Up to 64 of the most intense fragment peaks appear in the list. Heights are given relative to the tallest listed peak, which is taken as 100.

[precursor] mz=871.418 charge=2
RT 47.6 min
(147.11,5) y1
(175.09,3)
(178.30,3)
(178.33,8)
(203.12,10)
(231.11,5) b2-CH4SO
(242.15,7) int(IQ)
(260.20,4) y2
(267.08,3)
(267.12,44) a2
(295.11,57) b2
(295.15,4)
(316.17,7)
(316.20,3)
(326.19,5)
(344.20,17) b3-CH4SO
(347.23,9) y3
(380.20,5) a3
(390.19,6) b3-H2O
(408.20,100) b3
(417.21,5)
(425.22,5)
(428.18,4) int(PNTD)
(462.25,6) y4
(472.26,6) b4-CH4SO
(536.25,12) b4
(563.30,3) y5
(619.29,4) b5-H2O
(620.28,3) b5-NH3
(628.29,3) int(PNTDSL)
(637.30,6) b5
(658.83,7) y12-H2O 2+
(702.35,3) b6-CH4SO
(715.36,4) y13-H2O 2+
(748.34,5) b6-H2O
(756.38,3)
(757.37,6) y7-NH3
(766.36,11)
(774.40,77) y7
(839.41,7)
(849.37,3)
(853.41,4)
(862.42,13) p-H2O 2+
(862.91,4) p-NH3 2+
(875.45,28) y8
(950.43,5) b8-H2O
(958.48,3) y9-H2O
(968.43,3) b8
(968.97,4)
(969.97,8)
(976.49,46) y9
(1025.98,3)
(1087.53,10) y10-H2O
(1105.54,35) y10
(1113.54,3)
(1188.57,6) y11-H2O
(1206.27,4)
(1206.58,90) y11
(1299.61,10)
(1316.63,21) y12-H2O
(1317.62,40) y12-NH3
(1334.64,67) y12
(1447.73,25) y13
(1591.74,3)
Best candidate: M[+15.9949]FIQTETTPNTDSLK
Confidence in the match: 99%
Close rivals: n/a
Mods: oxidation on M1; Chemical formula: C74H120N18O28S; Monoisotopic mass: 1740.8240 Da; Intensity explained: 87%; Cleavages seen: 12 of 14; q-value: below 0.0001; Peptide ends: one end was not made by the enzyme; Residues whose order the peaks leave open: M1-F2, P9-N10

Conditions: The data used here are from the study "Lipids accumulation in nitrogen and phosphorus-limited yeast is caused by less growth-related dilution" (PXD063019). Organisms in this study: Yarrowia lipolytica and Rhodotorula toruloides. Sample conditions: strain: IFO0880; material: cells; method: label-free data-dependent acquisition, Orbitrap Fusion Lumos. Protease: trypsin. Fragmentation: HCD.